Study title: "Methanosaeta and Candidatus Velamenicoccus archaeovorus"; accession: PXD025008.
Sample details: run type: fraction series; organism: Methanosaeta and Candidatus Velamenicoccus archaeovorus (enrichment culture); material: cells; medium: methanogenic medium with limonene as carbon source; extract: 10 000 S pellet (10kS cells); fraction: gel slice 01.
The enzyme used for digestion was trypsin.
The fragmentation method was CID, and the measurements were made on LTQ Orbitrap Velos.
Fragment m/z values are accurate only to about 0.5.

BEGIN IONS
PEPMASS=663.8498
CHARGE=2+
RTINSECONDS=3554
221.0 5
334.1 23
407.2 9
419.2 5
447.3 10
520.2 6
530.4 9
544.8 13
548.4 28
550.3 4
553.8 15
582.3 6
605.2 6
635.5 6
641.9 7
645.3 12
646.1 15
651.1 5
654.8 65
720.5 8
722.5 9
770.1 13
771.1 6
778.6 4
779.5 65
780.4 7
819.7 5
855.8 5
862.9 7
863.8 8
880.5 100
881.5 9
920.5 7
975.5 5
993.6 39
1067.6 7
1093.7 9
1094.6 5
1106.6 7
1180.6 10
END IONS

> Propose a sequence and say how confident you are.
GYLLTGDEAFLK - 99%

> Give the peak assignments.
407.2 (y3) | 722.5 (y6) | 779.5 (y7) | 880.5 (y8) | 993.6 (y9) | 1106.6 (y10) | 553.8 (y10(2+)) | 635.5 (y11(2+)) | 221.0 (b2) | 334.1 (b3) | 447.3 (b4) | 548.4 (b5) | 605.2 (b6) | 720.5 (b7) | 920.5 (b9) | 1067.6 (b10) | 1180.6 (b11) | 975.5 (y9-H2O) | 544.8 (y10-H2O(2+)) | 530.4 (b5-H2O) | 419.2 (a4) | 654.8 (parent-H2O(2+)) | 780.4 (y7 M+1) | 881.5 (y8 M+1)

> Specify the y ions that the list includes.
y3, y6, y7, y8, y9, y10 and y11.